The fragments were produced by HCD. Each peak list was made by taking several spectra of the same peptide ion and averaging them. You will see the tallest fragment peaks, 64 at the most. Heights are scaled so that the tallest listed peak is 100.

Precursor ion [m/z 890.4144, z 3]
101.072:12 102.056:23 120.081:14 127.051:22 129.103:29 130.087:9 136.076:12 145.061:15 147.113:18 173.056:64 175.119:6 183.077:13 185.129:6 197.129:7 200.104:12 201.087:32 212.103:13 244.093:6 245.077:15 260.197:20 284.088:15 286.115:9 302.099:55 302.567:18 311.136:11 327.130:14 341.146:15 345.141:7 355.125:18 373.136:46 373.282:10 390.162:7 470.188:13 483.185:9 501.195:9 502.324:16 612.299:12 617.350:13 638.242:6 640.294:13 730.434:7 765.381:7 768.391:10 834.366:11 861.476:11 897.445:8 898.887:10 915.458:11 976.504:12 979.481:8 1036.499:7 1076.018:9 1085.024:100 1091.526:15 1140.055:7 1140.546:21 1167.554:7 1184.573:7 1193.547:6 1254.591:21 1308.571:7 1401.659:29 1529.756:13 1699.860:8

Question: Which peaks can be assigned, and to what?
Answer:
147.113,y1
260.197,y2
373.282,y3
502.324,y4
617.350,y5
730.434,y6
861.476,y7
976.504,y8
1091.526,y9
1254.591,y10
1401.659,y11
1529.756,y12
765.381,y12(2+)
1699.860,y14
979.481,y16(2+)
1036.499,y17(2+)
1085.024,y18(2+)
1184.573,y20(2+)
173.056,b2
302.099,b3
373.136,b4
501.195,b5
129.103,y1-H2O
130.087,y1-NH3
1076.018,y18-H2O(2+)
1140.055,y19-H2O(2+)
1140.546,y19-NH3(2+)
284.088,b3-H2O
355.125,b4-H2O
483.185,b5-H2O
145.061,a2
345.141,a4
183.077,int EA-H2O
200.104,int AQ
201.087,int EA
212.103,int PN
244.093,int NE
245.077,int DE
311.136,int FY
341.146,int PNE
470.188,int PNEE
640.294,int PNEEGL
101.072,Q immonium
102.056,E immonium
120.081,F immonium
136.076,Y immonium

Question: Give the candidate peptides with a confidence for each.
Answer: GDEAQPNEEGLKFYDDMIDELLK
Estimated probability: 0.99
Could also be: none in contention

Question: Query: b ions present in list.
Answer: b2, b3, b4 and b5.

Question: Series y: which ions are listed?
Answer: y1, y2, y3, y4, y5, y6, y7, y8, y9, y10, y11, y12, y14, y16, y17, y18 and y20.

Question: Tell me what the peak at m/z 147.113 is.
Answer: m/z 147.113 = y1; the last residue (K), charge 1+.

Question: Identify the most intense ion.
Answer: m/z 1085.024: y18(2+), the last 18 residues (PNEEGLKFYDDMIDELLK), charge 2+.